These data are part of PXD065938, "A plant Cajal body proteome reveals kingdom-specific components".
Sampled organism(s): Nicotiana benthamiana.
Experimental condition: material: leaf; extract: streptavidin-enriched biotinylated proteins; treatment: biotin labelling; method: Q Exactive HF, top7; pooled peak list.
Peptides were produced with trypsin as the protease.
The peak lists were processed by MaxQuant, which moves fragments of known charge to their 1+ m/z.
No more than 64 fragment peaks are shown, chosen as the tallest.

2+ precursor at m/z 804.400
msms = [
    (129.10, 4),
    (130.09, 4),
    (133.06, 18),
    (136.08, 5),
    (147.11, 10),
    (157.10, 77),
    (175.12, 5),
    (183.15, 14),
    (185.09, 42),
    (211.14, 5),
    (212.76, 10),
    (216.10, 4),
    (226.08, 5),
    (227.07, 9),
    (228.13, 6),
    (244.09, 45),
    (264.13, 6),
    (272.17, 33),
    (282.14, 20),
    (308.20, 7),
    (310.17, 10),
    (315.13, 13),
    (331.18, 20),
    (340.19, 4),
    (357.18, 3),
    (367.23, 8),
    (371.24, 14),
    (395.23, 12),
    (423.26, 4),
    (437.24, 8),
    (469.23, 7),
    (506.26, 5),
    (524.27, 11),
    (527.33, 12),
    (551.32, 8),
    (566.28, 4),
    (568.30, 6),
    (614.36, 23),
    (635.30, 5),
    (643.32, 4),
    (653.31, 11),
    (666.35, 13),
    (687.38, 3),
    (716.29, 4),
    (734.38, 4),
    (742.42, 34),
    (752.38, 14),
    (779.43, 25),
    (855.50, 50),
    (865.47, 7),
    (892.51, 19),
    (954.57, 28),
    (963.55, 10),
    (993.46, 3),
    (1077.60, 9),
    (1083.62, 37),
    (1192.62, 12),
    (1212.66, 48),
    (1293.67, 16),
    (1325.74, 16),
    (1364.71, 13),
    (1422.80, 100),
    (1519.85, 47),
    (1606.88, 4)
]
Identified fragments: 147.11 is y1 +K, 310.17 is y2 +Y, 423.26 is y3 +L, 551.32 is y4 +Q, 666.35 is y5 +D, 779.43 is y6 +L, 892.51 is y7 +I, 963.55 is y8 +A, 1077.60 is y9 +N, 1192.62 is y10 +D, 1293.67 is y11 +T, 1364.71 is y12 +A, 244.09 is b2 +DQ, 315.13 is b3 +A, 716.29 is b7, 129.10 is y1-H2O, 130.09 is y1-NH3, 226.08 is b2-H2O, 227.07 is b2-NH3, 216.10 is a2, 357.18 is int(LDQ), 136.08 is Y immonium
Hits:
1) DQATDNAILDQLYK (confidence 0.99)
Mods: none
Chemical formula: C69H110N18O26
Monoisotopic mass: 1606.7839 Da
Intensity explained: 24%
Backbone bonds with an ion: 12 of 13
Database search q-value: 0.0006
Order not fixed by the main ion series: D1-Q2